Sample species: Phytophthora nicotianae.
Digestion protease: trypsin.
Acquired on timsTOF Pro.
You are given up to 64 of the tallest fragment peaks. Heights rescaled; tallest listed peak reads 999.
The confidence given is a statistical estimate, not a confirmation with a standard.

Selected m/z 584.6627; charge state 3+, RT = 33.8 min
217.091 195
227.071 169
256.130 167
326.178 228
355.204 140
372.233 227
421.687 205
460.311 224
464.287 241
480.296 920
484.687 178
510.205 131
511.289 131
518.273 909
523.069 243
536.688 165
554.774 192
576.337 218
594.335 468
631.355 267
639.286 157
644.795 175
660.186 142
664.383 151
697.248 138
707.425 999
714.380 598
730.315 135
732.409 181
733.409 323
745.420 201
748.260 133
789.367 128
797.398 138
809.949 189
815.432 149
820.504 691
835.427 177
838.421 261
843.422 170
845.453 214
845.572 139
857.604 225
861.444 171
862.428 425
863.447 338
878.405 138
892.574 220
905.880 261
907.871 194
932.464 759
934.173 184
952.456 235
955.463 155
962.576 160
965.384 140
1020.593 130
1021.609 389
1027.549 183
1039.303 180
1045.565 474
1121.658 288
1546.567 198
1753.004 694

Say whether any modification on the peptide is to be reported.
Nope.

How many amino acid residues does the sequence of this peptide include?
A total of 16 residues.

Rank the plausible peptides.
PGVTYITEALLNPVHK
P(correct): 0.99
Other candidates: none

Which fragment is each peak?
707.425,y6
480.296,y4
518.273,b5
932.464,b9
820.504,y7
714.380,b7-H2O
1045.565,b10
594.335,y5
1121.658,y10
631.355,b6
1027.549,b10-H2O
732.409,b7
861.444,b8
843.422,b8-H2O
355.204,b4
1020.593,y9

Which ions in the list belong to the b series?
b4, b5, b6, b7, b8, b9 and b10.

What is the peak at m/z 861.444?
m/z 861.444 = b8; the first 8 residues (PGVTYITE), charge 1+.